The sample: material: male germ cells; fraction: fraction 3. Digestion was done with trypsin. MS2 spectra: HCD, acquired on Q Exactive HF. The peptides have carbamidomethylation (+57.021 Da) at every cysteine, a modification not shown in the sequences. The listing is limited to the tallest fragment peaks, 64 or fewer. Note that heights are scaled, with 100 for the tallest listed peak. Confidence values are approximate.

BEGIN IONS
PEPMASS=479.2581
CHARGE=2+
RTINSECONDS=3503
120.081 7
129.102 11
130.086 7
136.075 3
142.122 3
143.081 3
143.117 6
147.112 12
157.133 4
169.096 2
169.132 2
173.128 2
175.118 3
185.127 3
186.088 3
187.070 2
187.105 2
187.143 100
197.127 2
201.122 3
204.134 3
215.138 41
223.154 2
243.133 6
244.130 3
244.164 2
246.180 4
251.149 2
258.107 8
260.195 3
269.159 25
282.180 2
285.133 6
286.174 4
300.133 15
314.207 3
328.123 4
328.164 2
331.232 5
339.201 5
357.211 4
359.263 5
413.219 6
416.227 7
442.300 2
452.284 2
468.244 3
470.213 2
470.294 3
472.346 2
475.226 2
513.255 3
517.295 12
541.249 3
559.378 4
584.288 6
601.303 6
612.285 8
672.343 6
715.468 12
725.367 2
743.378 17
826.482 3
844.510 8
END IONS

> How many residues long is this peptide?
The peptide is 9 residues long.

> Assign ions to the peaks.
{"269.159": "y2 +HI", "416.227": "y3 +F", "601.303": "y5 +GQ", "672.343": "y6 +A", "743.378": "y7 +A", "215.138": "b2 +TL", "286.174": "b3 +A", "357.211": "b4 +A", "251.149": "y2-H2O", "328.164": "y6-NH3++", "197.127": "b2-H2O", "339.201": "b4-H2O", "187.143": "a2", "143.081": "int AA", "157.133": "int LA-CO", "185.127": "int LA", "186.088": "int GQ", "285.133": "int FH", "470.213": "int GQFH", "120.081": "immonium F"}

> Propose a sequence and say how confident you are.
TLAAGQFHI [firm]
Likely co-fragmented peptide: IEGVSLLVK, charge 2, m/z 479.30; its peaks: y1 147.112, b2 243.133, y2 246.180, y3 359.263, y4 472.346, y5 559.378, y7 715.468, y8 844.510